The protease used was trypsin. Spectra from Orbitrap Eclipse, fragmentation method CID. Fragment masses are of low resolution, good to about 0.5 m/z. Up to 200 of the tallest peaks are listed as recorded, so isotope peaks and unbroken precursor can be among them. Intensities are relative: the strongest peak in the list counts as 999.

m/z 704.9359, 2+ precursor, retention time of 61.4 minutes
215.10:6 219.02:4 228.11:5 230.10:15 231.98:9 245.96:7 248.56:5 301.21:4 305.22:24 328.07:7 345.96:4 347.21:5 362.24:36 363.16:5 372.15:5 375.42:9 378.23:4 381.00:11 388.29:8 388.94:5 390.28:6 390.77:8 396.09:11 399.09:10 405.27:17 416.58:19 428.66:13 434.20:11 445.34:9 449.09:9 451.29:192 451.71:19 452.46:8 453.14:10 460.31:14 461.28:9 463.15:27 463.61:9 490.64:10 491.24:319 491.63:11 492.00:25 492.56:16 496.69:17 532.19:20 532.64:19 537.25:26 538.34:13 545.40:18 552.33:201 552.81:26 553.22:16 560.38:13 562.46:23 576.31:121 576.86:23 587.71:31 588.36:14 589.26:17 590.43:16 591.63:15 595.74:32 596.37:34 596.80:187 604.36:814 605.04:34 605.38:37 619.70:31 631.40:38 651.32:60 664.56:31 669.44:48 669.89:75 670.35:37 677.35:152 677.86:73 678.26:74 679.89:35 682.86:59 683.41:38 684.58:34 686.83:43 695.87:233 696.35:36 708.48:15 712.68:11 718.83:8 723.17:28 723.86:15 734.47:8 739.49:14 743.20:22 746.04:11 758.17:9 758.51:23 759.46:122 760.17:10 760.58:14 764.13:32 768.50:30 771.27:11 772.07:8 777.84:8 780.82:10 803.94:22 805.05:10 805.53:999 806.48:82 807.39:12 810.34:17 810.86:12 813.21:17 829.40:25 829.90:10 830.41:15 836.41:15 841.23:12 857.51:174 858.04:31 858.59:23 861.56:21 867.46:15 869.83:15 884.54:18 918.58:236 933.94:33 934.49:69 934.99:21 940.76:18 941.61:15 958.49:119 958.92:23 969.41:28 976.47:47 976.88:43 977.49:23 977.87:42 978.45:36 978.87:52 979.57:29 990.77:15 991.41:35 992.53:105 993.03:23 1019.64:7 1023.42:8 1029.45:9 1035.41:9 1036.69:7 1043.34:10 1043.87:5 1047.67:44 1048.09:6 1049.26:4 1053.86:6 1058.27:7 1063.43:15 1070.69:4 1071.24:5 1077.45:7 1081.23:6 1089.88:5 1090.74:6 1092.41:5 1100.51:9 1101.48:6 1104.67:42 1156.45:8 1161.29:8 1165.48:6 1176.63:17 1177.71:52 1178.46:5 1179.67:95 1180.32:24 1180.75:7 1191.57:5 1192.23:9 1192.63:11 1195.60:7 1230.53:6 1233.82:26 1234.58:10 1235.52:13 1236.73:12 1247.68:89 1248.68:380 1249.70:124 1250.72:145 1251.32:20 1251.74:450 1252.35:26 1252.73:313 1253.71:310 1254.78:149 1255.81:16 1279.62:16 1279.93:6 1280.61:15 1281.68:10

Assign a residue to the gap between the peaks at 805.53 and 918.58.
Here the gap is 113.05, a match for leucine or isoleucine (L/I) with its residue mass of 113.08.

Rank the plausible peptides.
1. [+304.2071]-GELPGVTK[+304.2071] (prob. 99%)

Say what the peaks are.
{"362.24": "b1", "363.16": "b1 M+1", "451.29": "y1", "491.24": "b2", "552.33": "y2", "576.31": "a3", "604.36": "b3", "651.32": "y3", "683.41": "b4-H2O", "695.87": "prec-H2O++", "758.51": "b5", "805.53": "y5", "806.48": "y5 M+1", "857.51": "b6", "918.58": "y6", "958.49": "b7", "1047.67": "y7"}

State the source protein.
Type Z 30S ribosomal protein S14 (J4032_03860, A0ABY3WDX0), residues 51 to 58.

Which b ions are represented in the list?
b1, b2, b3, b5, b6 and b7.

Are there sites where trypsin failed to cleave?
Zero missed sites.

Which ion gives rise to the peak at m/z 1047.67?
What appears at m/z 1047.67 is y7, namely the last 7 residues (ELPGVTK), charge 1+.